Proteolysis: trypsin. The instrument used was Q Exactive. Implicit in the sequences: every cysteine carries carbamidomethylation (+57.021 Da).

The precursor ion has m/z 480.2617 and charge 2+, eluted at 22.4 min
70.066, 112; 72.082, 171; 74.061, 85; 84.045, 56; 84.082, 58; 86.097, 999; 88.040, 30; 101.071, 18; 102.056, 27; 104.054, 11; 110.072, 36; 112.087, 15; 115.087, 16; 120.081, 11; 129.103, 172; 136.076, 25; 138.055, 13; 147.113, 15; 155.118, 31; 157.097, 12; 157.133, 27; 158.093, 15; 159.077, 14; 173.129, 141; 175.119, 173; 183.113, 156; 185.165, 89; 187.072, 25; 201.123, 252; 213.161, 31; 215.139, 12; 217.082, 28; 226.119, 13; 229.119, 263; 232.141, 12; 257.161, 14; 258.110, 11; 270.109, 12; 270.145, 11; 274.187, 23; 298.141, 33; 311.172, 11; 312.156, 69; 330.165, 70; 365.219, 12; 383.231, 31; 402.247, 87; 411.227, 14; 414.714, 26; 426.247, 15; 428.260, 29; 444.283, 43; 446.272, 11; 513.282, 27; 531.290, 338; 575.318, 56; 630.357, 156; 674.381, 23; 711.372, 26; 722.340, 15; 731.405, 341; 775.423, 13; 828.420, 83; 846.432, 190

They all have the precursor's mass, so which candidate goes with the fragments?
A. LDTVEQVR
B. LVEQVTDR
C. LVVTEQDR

A: LDTVEQVR. Matched b and y ions per candidate: 9 for A, 3 for B and 3 for C.

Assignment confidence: 0.99
Ions assigned:
72.082  imm V
74.061  imm T
84.045  imm E-H2O
86.097  imm L/I
88.040  imm D
101.071  imm Q
102.056  imm E
112.087  imm R-NH3
158.093  y1-NH3
175.119  y1
201.123  a2
217.082  int. DT
229.119  b2
257.161  y2-NH3
258.110  int. EQ
274.187  y2
312.156  b3-H2O
330.165  b3
402.247  y3
411.227  b4-H2O
414.714  y7-H2O++
513.282  y4-H2O
531.290  y4
630.357  y5
731.405  y6
828.420  y7-H2O
846.432  y7